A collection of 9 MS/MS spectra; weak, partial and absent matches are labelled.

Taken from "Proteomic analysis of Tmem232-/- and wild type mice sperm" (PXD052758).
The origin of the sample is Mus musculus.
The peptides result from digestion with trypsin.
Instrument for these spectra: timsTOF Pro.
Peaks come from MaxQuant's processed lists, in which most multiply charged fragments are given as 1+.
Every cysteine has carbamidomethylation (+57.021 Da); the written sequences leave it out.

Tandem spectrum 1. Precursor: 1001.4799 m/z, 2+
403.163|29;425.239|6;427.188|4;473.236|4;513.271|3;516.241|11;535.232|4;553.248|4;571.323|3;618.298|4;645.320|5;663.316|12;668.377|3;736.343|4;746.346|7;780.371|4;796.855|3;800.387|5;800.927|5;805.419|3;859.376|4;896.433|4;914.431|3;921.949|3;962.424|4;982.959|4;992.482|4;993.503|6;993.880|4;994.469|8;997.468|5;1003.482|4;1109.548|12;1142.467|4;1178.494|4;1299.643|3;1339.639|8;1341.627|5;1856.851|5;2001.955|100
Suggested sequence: CLELFTELAEDKENYK [90%]
Calculated monoisotopic mass: 2000.9401 Da | Backbone bonds with an ion: 4 of 15 | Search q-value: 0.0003 | Order taken from the database: C1-E3, T6-E7, L8-K16
Identified fragments:
403.163,b3+
516.241,b4+
663.316,b5+
746.346,b6-H2O+
800.387,y13++
992.482,precursor-H2O++
1109.548,y9+
1339.639,y11+

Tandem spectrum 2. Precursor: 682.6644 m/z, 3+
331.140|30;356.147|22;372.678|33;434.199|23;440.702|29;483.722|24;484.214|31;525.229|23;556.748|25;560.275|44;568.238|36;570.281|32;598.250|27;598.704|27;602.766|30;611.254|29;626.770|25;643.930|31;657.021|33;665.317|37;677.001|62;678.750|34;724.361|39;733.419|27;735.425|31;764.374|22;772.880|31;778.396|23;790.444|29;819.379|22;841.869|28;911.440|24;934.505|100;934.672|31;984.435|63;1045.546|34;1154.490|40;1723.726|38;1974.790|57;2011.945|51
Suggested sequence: DGSNKPAGQEQGSGTAGLMLK [90%]
Calculated monoisotopic mass: 2044.9848 Da | Backbone bonds with an ion: 6 of 20 | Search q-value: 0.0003 | Order taken from the database: D1-K5, A7-E10, G12-S13, T15-K21
Identified fragments:
483.722,b10-H2O++
484.214,b5-H2O+
556.748,b11++
677.001,precursor-NH3+++
724.361,y15++
733.419,y7+
764.374,y16-NH3++
772.880,y16++
790.444,y8+
819.379,b18-H2O++
934.505,y10+
984.435,b10+
1045.546,y11-NH3+

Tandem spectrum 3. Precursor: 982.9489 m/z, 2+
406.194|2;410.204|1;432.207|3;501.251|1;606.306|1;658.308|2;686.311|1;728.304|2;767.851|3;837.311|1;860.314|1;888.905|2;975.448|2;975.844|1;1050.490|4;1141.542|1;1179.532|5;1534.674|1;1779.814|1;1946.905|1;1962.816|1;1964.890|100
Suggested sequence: TSKDPEQEGCNLSLGDSK [90%]
Calculated monoisotopic mass: 1963.8793 Da | Backbone bonds with an ion: 7 of 17 | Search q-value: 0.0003 | Order taken from the database: T1-S2, K3-D4, P5-E6, G9-L12, S13-L14, G15-K18
Identified fragments:
406.194,y4+
432.207,b4+
606.306,y6+
658.308,b6+
888.905,y16++
975.448,y9-H2O+
1050.490,y10+
1179.532,y11+
1964.890,precursor+

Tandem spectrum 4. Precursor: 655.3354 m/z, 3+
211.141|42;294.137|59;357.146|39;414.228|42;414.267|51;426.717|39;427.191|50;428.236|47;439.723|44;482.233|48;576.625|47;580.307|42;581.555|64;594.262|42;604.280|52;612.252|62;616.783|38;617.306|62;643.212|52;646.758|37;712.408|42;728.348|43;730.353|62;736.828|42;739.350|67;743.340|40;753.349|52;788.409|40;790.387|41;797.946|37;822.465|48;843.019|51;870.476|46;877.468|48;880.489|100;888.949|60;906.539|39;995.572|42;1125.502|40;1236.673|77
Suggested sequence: WWQQVENIDITHLGPK [60%]
Identified fragments:
414.267,y4+
612.252,b4-NH3+
728.348,b5+
880.489,y8+
1236.673,y11+

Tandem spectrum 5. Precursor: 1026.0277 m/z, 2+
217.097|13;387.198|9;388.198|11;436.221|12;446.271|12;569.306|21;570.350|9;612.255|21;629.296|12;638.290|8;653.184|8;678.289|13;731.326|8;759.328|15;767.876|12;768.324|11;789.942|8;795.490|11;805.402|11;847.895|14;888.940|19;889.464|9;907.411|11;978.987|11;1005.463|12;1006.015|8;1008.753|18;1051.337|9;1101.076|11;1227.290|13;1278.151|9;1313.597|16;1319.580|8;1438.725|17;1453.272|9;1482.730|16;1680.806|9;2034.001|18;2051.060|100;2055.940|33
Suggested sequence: SQMQHFLQQQIIFFQK [90%]
Calculated monoisotopic mass: 2050.0459 Da | Backbone bonds with an ion: 5 of 15 | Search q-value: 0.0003 | Order taken from the database: S1-H5, L7-Q10, Q15-K16
Identified fragments:
569.306,y4+
612.255,b5+
731.326,a6+
759.328,b6+
795.490,y6+
888.940,b14++
1482.730,b12+
2051.060,precursor+

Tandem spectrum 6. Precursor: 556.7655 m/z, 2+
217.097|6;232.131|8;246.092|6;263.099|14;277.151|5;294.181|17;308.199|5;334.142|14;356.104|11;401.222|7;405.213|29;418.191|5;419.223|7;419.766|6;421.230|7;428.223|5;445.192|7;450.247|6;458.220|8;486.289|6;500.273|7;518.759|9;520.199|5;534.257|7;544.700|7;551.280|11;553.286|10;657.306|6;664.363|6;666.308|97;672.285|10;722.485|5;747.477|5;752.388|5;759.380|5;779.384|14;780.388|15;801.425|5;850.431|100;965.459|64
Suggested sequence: FDAIDQEFK [99%]
Calculated monoisotopic mass: 1111.5186 Da | Backbone bonds with an ion: 6 of 8 | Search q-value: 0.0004 | Order taken from the database: Q6-E7, F8-K9
Identified fragments:
263.099,b2+
277.151,y2-NH3+
294.181,y2+
334.142,b3+
405.213,y3-H2O+
520.199,int DQEF
534.257,y4-NH3+
551.280,y4+
666.308,y5+
672.285,b6-H2O+
779.384,y6+
850.431,y7+
965.459,y8+

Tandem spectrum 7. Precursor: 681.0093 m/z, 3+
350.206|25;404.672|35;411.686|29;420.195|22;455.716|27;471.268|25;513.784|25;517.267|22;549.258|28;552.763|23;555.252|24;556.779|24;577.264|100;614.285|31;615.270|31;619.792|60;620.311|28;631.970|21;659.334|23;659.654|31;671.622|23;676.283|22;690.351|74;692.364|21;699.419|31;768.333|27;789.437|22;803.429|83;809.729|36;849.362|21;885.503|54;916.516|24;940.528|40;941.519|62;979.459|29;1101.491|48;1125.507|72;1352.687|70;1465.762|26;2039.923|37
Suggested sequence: KHCASPSAASQLILPDSMK [90%]
Calculated monoisotopic mass: 2040.0132 Da | Backbone bonds with an ion: 7 of 18 | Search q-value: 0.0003 | Order taken from the database: K1-S7, S10-Q11, P15-K19
Identified fragments:
411.686,b8-NH3++
420.195,b8++
455.716,b9++
513.784,y9-H2O++
577.264,y5+
619.792,b12++
690.351,y6+
768.333,b7+
803.429,y7+
916.516,y8+
979.459,b10-H2O+
1125.507,b11+

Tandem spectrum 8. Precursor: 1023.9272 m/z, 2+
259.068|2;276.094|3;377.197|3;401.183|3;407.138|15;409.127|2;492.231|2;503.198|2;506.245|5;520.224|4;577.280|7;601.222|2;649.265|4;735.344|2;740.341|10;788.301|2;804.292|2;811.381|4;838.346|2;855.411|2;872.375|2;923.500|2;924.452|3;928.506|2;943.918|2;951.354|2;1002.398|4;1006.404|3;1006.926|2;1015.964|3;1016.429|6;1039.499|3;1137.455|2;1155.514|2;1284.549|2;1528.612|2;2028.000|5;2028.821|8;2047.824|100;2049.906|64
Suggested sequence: M[Oxidation]QMLEDEDDLAYAETEK [85%] / MQM[Oxidation]LEDEDDLAYAETEK [10%]
Calculated monoisotopic mass: 2045.8446 Da | Backbone bonds with an ion: 11 of 16 | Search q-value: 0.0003 | Order taken from the database: M1-Q2, D6-D8, T15-K17
Identified fragments for the leading candidate:
259.068,b2-NH3+
276.094,b2+
377.197,y3+
407.138,b3+
492.231,a4+
503.198,b4-NH3+
506.245,y4+
520.224,b4+
577.280,y5+
649.265,b5+
740.341,y6+
811.381,y7+
924.452,y8+
1039.499,y9+

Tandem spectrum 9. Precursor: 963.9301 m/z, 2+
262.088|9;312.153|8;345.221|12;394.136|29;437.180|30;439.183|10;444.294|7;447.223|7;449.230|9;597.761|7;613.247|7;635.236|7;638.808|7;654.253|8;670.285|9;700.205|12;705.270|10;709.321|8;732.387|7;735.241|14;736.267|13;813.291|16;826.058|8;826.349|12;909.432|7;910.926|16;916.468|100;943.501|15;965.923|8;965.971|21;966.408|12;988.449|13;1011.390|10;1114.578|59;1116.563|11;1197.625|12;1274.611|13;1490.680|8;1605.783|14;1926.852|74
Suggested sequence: YLCTDCPTPSQCVVAR [90%]
Calculated monoisotopic mass: 1925.8434 Da | Backbone bonds with an ion: 7 of 15 | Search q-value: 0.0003 | Order taken from the database: Y1-C3, T4-D5, P7-T8, P9-S10, Q11-C12, V14-R16
Identified fragments:
345.221,y3+
437.180,b3+
444.294,y4+
732.387,y6+
813.291,b6+
916.468,y8+
1011.390,b8+
1114.578,y10+
1274.611,y11+
1490.680,y13+
1926.852,precursor+